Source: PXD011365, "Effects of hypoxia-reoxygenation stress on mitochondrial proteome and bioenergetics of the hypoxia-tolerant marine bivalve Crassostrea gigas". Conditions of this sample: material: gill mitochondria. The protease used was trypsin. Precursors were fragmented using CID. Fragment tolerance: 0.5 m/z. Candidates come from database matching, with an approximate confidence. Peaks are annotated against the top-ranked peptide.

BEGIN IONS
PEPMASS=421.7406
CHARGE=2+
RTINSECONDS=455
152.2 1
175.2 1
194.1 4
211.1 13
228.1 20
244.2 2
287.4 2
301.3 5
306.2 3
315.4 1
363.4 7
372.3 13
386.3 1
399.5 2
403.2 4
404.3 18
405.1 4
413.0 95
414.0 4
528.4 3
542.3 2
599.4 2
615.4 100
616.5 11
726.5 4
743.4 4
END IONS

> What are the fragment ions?
y2 +PK	244.2
y3 +G	301.3
y5 +NI	528.4
y6 +S	615.4
y7 +Q	743.4
y7^2	372.3
b2 +VQ	228.1
b5 +SNI	542.3
b6 +G	599.4
y7-NH3	726.5
y7-H2O^2	363.4
b2-NH3	211.1
precursor-H2O^2	413.0
y6+i	616.5

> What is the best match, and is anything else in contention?
VQSNIGPK (0.99)

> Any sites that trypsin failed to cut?
No site was missed.

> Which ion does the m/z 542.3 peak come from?
That's b5 at m/z 542.3, in other words the first 5 residues (VQSNI), charge 1+.

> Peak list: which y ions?
y2, y3, y5, y6 and y7.

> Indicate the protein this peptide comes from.
Alpha-N-acetylglucosaminidase (A0A8W8IWM4), residues 77 to 84; it is shared, with other genes numbering 4.